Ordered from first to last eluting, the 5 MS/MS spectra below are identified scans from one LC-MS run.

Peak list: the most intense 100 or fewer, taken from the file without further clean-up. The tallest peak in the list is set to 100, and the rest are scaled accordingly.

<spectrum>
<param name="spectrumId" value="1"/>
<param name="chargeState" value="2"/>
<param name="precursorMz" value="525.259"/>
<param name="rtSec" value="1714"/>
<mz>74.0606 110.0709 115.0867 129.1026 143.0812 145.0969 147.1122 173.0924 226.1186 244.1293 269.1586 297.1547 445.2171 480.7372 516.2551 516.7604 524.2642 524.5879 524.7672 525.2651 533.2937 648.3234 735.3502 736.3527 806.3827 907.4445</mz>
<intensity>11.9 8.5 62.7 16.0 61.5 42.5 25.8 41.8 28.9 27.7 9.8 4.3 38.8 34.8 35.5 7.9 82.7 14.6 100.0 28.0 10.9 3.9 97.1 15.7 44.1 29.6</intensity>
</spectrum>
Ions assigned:
- y(1), 147.11
- y(5), 533.29
- y(6), 648.32
- y(7), 735.35
- y(8), 806.38
- y(9), 907.44
- b(2), 143.08
- b(3), 244.13
- y(1)-H2O, 129.10
- y(9)-H2O++, 445.22
- y(10)-H2O++, 480.74
- b(3)-H2O, 226.12
- b(4)-H2O, 297.15
- a(2), 115.09
- precursor-H2O++, 516.26
- internal-AT-CO, 145.10
- internal-AT, 173.09
- imm T, 74.06
- precursor-H2O++ 13C, 516.76
- y(7) 13C, 736.35
Hits:
1) AATASDSEAVK (confidence 98%)
Matched intensity: 72%

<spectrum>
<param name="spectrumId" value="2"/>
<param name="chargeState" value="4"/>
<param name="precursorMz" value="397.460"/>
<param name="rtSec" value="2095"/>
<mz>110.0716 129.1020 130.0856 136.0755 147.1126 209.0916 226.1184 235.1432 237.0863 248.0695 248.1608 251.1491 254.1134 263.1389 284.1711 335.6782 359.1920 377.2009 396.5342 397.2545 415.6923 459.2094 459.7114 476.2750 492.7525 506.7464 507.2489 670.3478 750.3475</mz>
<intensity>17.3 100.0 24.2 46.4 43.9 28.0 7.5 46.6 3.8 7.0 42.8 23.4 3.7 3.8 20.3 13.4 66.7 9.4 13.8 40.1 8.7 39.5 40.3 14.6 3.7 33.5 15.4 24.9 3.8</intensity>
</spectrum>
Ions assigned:
- y(1), 147.11
- y(2), 248.16
- y(3), 377.20
- y(4), 476.28
- b(2), 263.14
- b(9)++, 506.75
- y(1)-H2O, 129.10
- y(1)-NH3, 130.09
- y(3)-H2O, 359.19
- a(2), 235.14
- imm H, 110.07
- imm Y, 136.08
- b(9)++ 13C, 507.25
Hits:
1) VYKNPHSGEVVETK (confidence 90%)
Matched intensity: 62%

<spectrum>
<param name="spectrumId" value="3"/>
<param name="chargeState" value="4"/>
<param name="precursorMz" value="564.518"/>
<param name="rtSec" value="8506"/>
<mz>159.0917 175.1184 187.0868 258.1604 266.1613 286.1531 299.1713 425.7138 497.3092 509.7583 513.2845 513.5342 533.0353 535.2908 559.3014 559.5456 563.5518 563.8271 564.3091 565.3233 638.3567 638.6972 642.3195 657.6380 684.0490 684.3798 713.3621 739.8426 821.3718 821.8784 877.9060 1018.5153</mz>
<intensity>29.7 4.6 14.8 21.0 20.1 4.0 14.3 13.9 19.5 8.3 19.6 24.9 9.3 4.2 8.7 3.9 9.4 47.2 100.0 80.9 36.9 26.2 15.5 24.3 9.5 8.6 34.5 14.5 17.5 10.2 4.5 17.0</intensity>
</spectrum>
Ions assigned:
- y(6), 642.32
- y(7), 713.36
- y(8)++, 425.71
- y(10), 1018.52
- y(10)++, 509.76
- y(15)++, 877.91
- b(2), 286.15
- a(2), 258.16
- imm W, 159.09
Hits:
1) VWTNC[Carbamidomethyl]YHLYPAHAAFGGYK (confidence 90%)
Matched intensity: 22%

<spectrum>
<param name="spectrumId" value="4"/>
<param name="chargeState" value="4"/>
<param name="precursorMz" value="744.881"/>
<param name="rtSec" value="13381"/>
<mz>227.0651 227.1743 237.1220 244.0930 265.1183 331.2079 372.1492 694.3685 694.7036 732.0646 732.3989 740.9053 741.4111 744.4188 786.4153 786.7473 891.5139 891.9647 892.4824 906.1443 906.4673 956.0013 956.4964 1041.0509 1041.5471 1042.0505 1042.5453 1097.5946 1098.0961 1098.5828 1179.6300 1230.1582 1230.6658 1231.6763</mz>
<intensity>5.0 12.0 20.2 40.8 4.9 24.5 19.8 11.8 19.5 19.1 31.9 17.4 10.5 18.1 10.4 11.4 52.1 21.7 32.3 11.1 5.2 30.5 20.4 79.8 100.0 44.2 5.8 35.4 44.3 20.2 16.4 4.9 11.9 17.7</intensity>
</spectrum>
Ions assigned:
- y(3), 331.21
- y(14)++, 891.96
- y(15)++, 956.00
- y(17)++, 1041.05
- y(17)+++, 694.37
- y(18)++, 1097.59
- y(18)+++, 732.06
- y(19)+++, 786.42
- b(2), 244.09
- b(3), 372.15
- b(2)-NH3, 227.07
- internal-TY-CO, 237.12
- internal-TY, 265.12
- y(17)+++ 13C, 694.70
- y(18)+++ 13C, 732.40
- y(19)+++ 13C, 786.75
- y(15)++ 13C, 956.50
- y(17)++ 13C, 1041.55
- y(17)++ 13C2, 1042.05
- y(17)++ 13C3, 1042.55
- y(18)++ 13C, 1098.10
Hits:
1) DQQFTYLGLQTLYDRYFIHKDGVR (confidence 90%)
Matched intensity: 72%

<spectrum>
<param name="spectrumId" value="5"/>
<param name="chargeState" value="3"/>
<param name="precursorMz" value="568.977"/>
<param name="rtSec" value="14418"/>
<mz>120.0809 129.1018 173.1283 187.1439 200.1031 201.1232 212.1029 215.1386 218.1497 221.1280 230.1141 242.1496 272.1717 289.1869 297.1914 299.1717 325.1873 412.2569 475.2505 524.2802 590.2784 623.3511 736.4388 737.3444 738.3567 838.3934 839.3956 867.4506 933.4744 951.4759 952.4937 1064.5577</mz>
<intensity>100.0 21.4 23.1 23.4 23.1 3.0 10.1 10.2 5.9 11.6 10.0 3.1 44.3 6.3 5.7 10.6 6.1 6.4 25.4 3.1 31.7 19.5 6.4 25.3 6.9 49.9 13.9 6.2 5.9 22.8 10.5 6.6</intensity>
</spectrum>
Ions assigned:
- y(2), 218.15
- y(3), 289.19
- y(5), 475.25
- y(6), 590.28
- y(7), 737.34
- y(8), 838.39
- y(9), 951.48
- y(10), 1064.56
- b(3), 230.11
- y(1)-H2O, 129.10
- y(2)-NH3, 201.12
- y(9)-H2O, 933.47
- b(3)-H2O, 212.10
- b(4)-H2O, 325.19
- b(6)-H2O, 524.28
- b(7)-H2O, 623.35
- b(8)-H2O, 736.44
- internal-TI-CO, 187.14
- internal-AQ, 200.10
- internal-TI, 215.14
- internal-AQV, 299.17
- internal-IAQV, 412.26
- imm F, 120.08
- y(8) 13C, 839.40
Hits:
1) GATIAQVLLTFDGEAAK (confidence 99%)
Matched intensity: 80%

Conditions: The sample comes from Pseudomonas putida KT2440. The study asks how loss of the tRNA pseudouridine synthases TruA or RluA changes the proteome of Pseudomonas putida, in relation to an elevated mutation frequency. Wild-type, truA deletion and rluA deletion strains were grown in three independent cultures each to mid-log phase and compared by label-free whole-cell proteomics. Sample conditions: strain: PaW85 (KT2440 isogenic); material: whole cells; genotype: truA deletion; medium: M9 glucose + casamino acids; time: mid-log phase. Proteolysis: trypsin. Source instrument: LTQ Orbitrap XL.